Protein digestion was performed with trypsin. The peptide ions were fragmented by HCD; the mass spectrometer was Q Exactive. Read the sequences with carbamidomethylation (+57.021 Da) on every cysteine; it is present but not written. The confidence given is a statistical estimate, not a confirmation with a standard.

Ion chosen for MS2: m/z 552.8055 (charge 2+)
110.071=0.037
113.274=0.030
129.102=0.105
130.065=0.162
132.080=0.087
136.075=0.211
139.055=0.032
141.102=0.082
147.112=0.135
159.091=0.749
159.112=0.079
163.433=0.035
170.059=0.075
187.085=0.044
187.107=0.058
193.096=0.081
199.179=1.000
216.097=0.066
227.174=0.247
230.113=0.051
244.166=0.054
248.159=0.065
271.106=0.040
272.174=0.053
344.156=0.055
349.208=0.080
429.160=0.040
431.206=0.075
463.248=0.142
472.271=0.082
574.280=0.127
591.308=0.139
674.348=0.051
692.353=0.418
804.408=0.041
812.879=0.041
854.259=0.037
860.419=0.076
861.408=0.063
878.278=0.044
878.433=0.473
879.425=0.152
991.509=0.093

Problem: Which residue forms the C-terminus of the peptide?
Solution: Lysine (K)

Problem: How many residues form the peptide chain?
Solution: It contains 9 residues.

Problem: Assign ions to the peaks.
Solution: y1 (147.11); y2 (248.16); y3 (349.21); y4 (463.25); y5 (591.31); y6 (692.35); y7 (878.43); y8 (991.51); b2 (227.17); y1-H2O (129.10); y5-NH3 (574.28); y6-H2O (674.35); y7-H2O (860.42); y7-NH3 (861.41); y7-NH3++ (431.21); a2 (199.18); int NT (216.10); int TQ (230.11); int TQN (344.16); immonium W (159.09)

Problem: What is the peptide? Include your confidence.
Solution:
#1 ILWTQNTTK [almost certain, 99%]

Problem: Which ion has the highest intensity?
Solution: m/z: 199.179 | Ion: a2 | Description: the first 2 residues (IL), charge 1+, minus CO